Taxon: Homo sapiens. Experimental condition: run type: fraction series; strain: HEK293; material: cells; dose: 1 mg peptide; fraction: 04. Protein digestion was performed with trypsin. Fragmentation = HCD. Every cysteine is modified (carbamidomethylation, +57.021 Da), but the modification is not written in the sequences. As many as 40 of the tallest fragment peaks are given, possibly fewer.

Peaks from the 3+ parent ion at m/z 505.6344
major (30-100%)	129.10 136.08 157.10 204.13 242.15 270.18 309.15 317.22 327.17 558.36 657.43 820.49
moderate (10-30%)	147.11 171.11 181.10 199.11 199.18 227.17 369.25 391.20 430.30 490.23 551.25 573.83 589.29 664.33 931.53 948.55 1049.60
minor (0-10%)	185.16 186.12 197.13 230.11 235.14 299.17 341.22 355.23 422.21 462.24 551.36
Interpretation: (carb)-LLVPTQYVGAIIGK, very high, 99%
Mods: carbamylation on the N-terminus
Formula: C71H119N17O19
Calculated monoisotopic mass: 1513.8868 Da
Precursor mass error: -3.6 ppm
Cleavages seen: 12 of 13
Protein match: Insulin-like growth factor 2 mRNA-binding protein 1 (IGF2BP1, Q9NZI8)
Protein's organism: Homo sapiens
Annotation:
* 129.10 = a1
* 136.08 = imm Y
* 147.11 = y1
* 157.10 = b1
* 171.11 = int. IG
* 181.10 = int. PT-H2O
* 186.12 = y2-H2O
* 197.13 = int. VP
* 199.11 = int. PT
* 199.18 = int. II-CO
* 204.13 = y2
* 227.17 = int. II
* 230.11 = int. TQ
* 242.15 = int. GAI
* 270.18 = b2
* 309.15 = int. PTQ-H2O
* 317.22 = y3
* 327.17 = int. PTQ
* 341.22 = int. VGAI
* 355.23 = int. GAII
* 369.25 = b3
* 391.20 = int. QYV
* 430.30 = y4
* 490.23 = int. PTQY
* 558.36 = y6
* 573.83 = y11++
* 589.29 = int. PTQYV
* 657.43 = y7
* 820.49 = y8
* 931.53 = y9-NH3
* 948.55 = y9
* 1049.60 = y10